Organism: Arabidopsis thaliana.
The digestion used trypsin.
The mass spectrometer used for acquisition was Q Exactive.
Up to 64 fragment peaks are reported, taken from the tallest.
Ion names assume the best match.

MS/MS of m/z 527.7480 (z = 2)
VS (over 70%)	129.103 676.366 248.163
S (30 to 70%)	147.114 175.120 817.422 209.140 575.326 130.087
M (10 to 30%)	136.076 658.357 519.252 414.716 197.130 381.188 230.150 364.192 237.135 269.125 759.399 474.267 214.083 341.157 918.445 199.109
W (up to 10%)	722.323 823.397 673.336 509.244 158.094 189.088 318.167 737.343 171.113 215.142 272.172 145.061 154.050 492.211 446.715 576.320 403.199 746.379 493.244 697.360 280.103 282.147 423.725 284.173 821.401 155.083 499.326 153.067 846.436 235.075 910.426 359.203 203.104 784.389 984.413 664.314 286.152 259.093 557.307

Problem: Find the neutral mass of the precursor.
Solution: 1053.481 Da, where the mass equals 2 times (m/z − 1.00728).

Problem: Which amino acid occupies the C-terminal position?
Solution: The residue is threonine (T).

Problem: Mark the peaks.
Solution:
mz,ion
318.17,y3
474.27,y4
575.33,y5
676.37,y6
823.40,y7
910.43,y8
145.06,b2
203.10,y2-H2O
557.31,y5-H2O
658.36,y6-H2O
759.40,y7-CH4SO
403.20,y7-H2O 2+
846.44,y8-CH4SO
446.72,y8-H2O 2+
214.08,b3-H2O
359.20,int TTR

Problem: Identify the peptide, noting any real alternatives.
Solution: GSSM(+15.99)TTRPTT
Estimated confidence: 99%

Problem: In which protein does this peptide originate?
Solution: Stromal processing peptidase, chloroplastic (SPP, Q9FIH8), residues 1256 to 1265; it is shared, with other genes numbering 3.